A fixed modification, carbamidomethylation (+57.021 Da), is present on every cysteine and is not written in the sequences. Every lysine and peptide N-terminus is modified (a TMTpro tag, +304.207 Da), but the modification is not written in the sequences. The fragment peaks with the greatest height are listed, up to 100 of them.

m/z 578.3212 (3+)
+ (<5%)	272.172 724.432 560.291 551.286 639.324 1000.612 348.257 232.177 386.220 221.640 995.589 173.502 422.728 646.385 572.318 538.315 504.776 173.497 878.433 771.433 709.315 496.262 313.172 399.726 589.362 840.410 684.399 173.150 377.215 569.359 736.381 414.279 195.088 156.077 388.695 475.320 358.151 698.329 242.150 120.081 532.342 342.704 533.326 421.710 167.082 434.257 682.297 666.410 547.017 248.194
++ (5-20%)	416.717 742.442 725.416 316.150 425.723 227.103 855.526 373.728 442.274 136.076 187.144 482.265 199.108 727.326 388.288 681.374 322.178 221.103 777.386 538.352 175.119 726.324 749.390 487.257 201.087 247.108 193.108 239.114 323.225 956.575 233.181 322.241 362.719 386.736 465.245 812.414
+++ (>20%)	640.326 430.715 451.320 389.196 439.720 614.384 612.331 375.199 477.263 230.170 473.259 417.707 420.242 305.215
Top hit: DGYHTLQYK
Confidence: 99%
Modified residues: only the fixed ones | Elemental formula: C67[13C]14H123N15[15N]4O22 | Explained intensity: 56% | Source protein: Disks large-associated protein 1 (Dlgap1, P97836) | Location: 116-124 | Observed mass: 1731.942 Da
Interpreted peaks:
136.076	imm. Y
221.103	internal-HT-H2O
239.114	internal-HT
242.150	internal-LQ
305.215	intact tag
358.151	internal-GYH
389.196	b4^2
420.242	b1
430.715	b5-H2O^2
439.720	b5^2
451.320	y1
477.263	b2
487.257	b6-H2O^2
496.262	b6^2
538.315	y6-H2O^2
551.286	b7-H2O^2
560.291	b7^2
572.318	parent-H2O^3
612.331	a3
614.384	y2
640.326	b3
724.432	y3-H2O
725.416	y3-NH3
742.442	y3
749.390	a4
777.386	b4
855.526	y4
878.433	b5
956.575	y5

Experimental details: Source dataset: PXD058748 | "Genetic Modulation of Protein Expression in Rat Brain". Species sampled: Rattus norvegicus. Conditions of this sample: material: whole brain. The digesting enzyme was trypsin. Acquisition: HCD on Orbitrap Fusion.